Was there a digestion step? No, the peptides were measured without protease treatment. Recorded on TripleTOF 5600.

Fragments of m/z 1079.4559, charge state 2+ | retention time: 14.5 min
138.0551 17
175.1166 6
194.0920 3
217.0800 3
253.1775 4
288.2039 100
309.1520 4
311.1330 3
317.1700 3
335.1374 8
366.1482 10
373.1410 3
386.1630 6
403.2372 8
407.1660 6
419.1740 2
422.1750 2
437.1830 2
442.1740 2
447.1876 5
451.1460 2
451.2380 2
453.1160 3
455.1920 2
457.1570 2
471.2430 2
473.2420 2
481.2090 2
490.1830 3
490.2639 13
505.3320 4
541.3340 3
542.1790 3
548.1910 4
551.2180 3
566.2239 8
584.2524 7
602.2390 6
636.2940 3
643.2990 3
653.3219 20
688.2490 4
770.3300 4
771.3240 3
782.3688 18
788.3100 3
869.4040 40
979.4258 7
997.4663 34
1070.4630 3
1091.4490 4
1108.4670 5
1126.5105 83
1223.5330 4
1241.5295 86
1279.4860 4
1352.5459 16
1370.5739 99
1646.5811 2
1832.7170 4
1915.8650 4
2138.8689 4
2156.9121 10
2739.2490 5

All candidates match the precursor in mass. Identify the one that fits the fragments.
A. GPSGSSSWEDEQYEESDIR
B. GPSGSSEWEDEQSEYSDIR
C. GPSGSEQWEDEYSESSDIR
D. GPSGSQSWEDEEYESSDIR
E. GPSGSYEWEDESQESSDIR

B, that is, GPSGSSEWEDEQSEYSDIR. Matched ions (b and y): 5 for A, 14 for B, 5 for C, 6 for D and 5 for E.

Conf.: 99%
Matched peaks: 175.1166 = y1, 288.2039 = y2, 403.2372 = y3, 490.2639 = y4, 653.3219 = y5, 782.3688 = y6, 869.4040 = y7, 997.4663 = y8, 1126.5105 = y9, 1241.5295 = y10, 1370.5739 = y11, 386.1630 = b5, 602.2390 = b7, 788.3100 = b8, 473.2420 = y4-NH3, 636.2940 = y5-NH3, 1223.5330 = y10-H2O, 1352.5459 = y11-H2O, 770.3300 = y12-NH3++, 455.1920 = b6-H2O, 217.0800 = SE internal